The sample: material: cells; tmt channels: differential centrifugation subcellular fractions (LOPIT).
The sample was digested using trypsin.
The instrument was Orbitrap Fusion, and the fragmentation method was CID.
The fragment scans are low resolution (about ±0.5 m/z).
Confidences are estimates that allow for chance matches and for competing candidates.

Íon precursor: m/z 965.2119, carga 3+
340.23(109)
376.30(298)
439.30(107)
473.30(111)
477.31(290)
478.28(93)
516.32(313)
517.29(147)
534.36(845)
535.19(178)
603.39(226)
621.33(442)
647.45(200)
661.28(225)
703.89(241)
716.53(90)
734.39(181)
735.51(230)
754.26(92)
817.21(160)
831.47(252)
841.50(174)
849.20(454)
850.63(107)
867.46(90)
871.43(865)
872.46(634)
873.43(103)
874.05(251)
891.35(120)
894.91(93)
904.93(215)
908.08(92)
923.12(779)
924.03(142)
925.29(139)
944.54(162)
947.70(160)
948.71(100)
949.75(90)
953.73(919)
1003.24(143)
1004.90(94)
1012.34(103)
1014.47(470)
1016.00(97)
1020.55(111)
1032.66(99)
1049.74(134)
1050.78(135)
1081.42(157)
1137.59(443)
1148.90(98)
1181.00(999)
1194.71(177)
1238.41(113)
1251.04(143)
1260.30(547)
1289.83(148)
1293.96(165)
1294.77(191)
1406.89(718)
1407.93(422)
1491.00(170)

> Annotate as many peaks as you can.
y1 376.30
y2 477.31
y3 534.36
y4 621.33
y5 734.39
y14++ 850.63
y17++ 1012.34
b5 661.28
b7 871.43
b10 1194.71
b12 1406.89
b12++ 703.89
b14++ 817.21
b16++ 923.12
b20++ 1137.59
b21++ 1181.00
y3-H2O 516.32
y6-H2O 831.47
y7-H2O 944.54
y12-H2O++ 735.51
y14-H2O++ 841.50
y17-H2O++ 1003.24
b2-H2O 340.23
y2 isotope 478.28
y3 isotope 535.19
b12 isotope 1407.93

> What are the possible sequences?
{"[+229.1629]-GASSEPLPPEVLPELVSLDLSGTK[+229.1629]": "secure"}

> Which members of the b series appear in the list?
b5, b7, b10, b12, b14, b16, b20 and b21.

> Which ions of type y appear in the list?
y1, y2, y3, y4, y5, y14 and y17.

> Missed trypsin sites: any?
There are none.